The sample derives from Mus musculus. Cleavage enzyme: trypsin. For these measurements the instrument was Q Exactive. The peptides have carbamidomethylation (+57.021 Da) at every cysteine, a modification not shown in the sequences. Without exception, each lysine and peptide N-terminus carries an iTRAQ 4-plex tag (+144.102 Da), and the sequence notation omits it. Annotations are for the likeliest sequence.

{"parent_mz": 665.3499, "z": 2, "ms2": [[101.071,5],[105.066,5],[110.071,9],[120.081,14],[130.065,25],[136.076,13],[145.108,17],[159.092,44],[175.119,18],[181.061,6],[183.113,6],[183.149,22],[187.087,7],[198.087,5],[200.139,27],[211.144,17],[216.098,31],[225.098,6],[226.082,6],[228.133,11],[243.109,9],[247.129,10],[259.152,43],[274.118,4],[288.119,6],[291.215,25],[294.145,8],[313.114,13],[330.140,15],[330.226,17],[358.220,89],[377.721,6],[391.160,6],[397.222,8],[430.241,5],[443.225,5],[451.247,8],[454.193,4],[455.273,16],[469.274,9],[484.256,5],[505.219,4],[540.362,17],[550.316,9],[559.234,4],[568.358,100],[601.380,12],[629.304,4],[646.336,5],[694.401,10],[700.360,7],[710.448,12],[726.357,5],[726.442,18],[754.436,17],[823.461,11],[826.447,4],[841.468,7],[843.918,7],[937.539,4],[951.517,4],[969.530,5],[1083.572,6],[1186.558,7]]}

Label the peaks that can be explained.
m/z 247.129: y2 +LD
m/z 259.152: b1 +N
m/z 358.220: b2 +V
m/z 455.273: b3 +P
m/z 568.358: b4 +L
m/z 754.436: b5 +W
m/z 841.468: b6 +S
m/z 969.530: b7 +Q
m/z 1083.572: b8 +N
m/z 559.234: y5-NH3
m/z 823.461: b6-H2O
m/z 951.517: b7-H2O
m/z 330.226: a2
m/z 540.362: a4
m/z 726.442: a5
m/z 183.149: int. PL-CO
m/z 198.087: int. SQ-H2O
m/z 200.139: int. NL-CO
m/z 211.144: int. PL
m/z 216.098: int. SQ
m/z 228.133: int. NL
m/z 243.109: int. QN
m/z 274.118: int. WS
m/z 330.140: int. SQN
m/z 397.222: int. PLW
m/z 443.225: int. SQNL
m/z 484.256: int. PLWS
m/z 726.357: int. PLWSQN
m/z 101.071: immonium Q
m/z 159.092: immonium W
m/z 145.108: tag ion

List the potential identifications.
NVPLWSQNLD
Reliability: 99%

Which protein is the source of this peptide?
Beta-defensin (Defb45, Q3V490), residues 57 to 66.

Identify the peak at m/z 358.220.
Identity of m/z 358.220: b2 - the first 2 residues (NV), charge 1+.